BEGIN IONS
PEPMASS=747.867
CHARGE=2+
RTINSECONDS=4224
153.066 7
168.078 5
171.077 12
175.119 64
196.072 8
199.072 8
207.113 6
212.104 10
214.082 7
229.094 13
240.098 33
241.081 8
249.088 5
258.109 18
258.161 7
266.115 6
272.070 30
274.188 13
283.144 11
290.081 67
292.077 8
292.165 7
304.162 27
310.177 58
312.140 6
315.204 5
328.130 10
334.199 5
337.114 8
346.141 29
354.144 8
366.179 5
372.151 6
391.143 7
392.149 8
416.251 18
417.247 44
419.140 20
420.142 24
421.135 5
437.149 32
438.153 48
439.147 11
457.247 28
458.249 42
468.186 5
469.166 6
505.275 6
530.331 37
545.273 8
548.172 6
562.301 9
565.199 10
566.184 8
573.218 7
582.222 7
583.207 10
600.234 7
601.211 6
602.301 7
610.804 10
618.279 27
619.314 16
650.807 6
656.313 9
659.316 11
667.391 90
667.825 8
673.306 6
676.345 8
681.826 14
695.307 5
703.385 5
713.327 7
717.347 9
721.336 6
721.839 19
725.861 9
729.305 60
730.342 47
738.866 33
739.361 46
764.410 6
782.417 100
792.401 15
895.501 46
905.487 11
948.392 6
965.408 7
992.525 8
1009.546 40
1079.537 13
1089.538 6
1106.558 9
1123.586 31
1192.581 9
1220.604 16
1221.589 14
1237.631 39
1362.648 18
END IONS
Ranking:
  (+42.01)-TNNNNIDHLLER, probability 0.70
Precursor neutral mass: 1493.719 Da
Assignments:
y1: 175.12
int NN: 229.09
b2-18: 240.10
b2-17: 241.08
b2: 258.11
y2: 304.16
b3-18: 354.14
int IDH: 366.18
b3: 372.15
y3: 417.25
b4-18: 468.19
b4-17: 469.17
y8^2: 505.28
y4: 530.33
y9^2: 562.30
b5-18: 582.22
b5-17: 583.21
b5: 600.23
y10-17^2: 610.80
y10^2: 619.31
y5: 667.39
y11-17^2: 667.83
y11^2: 676.35
b6-18: 695.31
b6: 713.33
parent-18^2: 738.87
parent-17^2: 739.36
y6-18: 764.41
y6: 782.42
y7: 895.50
b8: 965.41
y8-17: 992.53
y8: 1009.55
y9-17: 1106.56
y9: 1123.59
y10-17: 1220.60
y10: 1237.63

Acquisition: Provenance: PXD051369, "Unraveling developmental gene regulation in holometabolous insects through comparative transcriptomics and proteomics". The sample was sourced from Bombyx mori. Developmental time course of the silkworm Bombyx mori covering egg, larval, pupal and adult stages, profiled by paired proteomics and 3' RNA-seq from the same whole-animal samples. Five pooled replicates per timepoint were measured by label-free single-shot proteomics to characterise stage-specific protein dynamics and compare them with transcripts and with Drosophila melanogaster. Conditions of this sample: material: whole animal; time: pupa, day 3 post-pupation; stage: pupa. Digestion protease: trypsin. Fragmentation: HCD; instrument: Orbitrap Exploris 480.